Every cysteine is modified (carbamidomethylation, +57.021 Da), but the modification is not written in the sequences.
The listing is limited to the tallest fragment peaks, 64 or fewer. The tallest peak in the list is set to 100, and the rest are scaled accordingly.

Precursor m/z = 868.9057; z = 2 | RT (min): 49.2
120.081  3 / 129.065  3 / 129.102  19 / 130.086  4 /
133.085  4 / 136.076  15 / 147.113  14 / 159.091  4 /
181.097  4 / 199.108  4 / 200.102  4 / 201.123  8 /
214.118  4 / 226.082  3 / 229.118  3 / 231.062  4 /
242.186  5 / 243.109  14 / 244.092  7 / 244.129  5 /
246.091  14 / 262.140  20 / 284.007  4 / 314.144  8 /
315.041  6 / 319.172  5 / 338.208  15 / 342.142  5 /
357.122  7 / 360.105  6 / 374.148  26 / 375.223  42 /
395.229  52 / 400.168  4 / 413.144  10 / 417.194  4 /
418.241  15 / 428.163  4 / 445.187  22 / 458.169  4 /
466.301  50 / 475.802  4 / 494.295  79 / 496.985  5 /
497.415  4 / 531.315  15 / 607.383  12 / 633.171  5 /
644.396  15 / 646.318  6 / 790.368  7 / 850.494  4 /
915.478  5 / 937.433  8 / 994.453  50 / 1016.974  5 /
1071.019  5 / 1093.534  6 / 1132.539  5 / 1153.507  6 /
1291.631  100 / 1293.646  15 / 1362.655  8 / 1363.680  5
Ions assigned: y3 (319.172) | y4 (418.241) | y7 (790.368) | y8 (937.433) | y9 (994.453) | y10 (1093.534) | y12 (1291.631) | y12^2 (646.318) | y13 (1362.655) | b2 (246.091) | b3 (374.148) | b4 (445.187) | b3-NH3 (357.122) | b4-NH3 (428.163) | a4 (417.194) | int VGS (244.129) | int NQA (314.144) | imm(F) (120.081)
Peptide: MNQAPTVGFEQDVGSR selected as M+1 (probable, 90%)
Mods: none; Calculated mass: 1734.7995 Da; Intensity explained: 36%; From protein: CMP-N-acetylneuraminate-beta-galactosamide-alpha-2,3-sialyltransferase 2 (ST3GAL2, Q16842); Location: 179-194; Organism: Homo sapiens; Observed mass: 1735.797 Da (M+1 peak); Stretches of unproven order: M1-N2, P5-T6, E10-D12, G14-R16

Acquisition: organism=Homo sapiens. The protease here was trypsin. Fragmentation used: HCD.